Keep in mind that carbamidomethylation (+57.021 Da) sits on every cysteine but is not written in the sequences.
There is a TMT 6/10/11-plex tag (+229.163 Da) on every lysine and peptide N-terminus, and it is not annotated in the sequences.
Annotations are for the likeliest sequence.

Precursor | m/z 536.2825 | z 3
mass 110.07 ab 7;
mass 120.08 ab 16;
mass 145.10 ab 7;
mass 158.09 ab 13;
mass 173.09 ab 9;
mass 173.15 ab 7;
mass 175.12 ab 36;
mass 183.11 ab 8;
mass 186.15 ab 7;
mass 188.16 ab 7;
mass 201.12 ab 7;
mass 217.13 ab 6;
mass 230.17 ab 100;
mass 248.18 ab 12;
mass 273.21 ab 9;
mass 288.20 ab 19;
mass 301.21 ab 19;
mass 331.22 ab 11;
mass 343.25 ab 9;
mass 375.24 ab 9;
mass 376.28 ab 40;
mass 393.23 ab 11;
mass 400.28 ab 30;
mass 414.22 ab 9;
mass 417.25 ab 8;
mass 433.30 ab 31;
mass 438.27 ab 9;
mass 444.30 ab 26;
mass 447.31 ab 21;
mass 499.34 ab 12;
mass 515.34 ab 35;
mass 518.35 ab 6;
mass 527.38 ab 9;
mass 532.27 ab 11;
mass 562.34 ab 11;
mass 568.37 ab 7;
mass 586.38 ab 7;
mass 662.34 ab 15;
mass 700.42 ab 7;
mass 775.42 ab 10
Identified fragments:
175.12 → y1 +R
288.20 → y2 +L
417.25 → y3 +E
532.27 → y4 +D
331.22 → b1 +T
444.30 → b2 +L
515.34 → b3 +A
158.09 → y1-NH3
230.17 → cleaved tag
Assignment: TLAM[+15.9949]NDAIDELR
Estimated confidence: near certain, 99%
Share of listed intensity explained: 41%
Bond coverage: 7 of 11
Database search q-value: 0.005
Measured neutral mass: 1605.826 Da

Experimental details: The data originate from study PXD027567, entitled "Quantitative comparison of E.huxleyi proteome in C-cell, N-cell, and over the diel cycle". The origin of the sample is Emiliania huxleyi. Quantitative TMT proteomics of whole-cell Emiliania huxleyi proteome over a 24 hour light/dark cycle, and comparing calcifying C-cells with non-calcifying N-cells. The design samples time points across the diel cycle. Protease used: trypsin. Instrument used: Q Exactive HF. Fragmentation used: HCD.